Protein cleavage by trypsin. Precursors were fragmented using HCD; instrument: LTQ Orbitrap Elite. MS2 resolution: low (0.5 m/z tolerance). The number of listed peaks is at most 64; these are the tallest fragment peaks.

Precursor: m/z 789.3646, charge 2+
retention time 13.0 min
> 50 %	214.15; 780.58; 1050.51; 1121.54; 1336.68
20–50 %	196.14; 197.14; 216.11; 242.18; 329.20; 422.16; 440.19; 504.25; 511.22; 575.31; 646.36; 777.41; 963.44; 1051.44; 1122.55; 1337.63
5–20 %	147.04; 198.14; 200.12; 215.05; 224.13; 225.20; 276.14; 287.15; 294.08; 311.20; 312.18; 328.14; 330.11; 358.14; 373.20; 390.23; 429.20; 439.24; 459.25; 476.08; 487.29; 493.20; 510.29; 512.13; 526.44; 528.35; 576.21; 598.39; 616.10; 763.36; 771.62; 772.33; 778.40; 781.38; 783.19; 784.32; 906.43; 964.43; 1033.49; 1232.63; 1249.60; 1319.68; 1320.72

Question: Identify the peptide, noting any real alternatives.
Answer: QISQASGEMAANNEK (0.99)

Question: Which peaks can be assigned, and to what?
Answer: y1 at 147.04, y2 at 276.14, y3 at 390.23, y4 at 504.25, y5 at 575.31, y6 at 646.36, y7 at 777.41, y8 at 906.43, y9 at 963.44, y10 at 1050.51, y11 at 1121.54, y12 at 1249.60, y13 at 1336.68, b2 at 242.18, b3 at 329.20, b5 at 528.35, y3-NH3 at 373.20, y4-NH3 at 487.29, y10-NH3 at 1033.49, y12-NH3 at 1232.63, y13-NH3 at 1319.68, b2-H2O at 224.13, b2-NH3 at 225.20, b3-H2O at 311.20, b4-H2O at 439.24, b4-NH3 at 440.19, b5-H2O at 510.29, b5-NH3 at 511.22, b6-NH3 at 598.39, b8-NH3 at 784.32, a2 at 214.15, a4 at 429.20, p-H2O²⁺ at 780.58, b5-NH3 M+1 at 512.13, y5 M+1 at 576.21, y7 M+1 at 778.40, y9 M+1 at 964.43, y10 M+1 at 1051.44, y11 M+1 at 1122.55, y13-NH3 M+1 at 1320.72, y13 M+1 at 1337.63

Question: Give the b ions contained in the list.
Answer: b2, b3 and b5.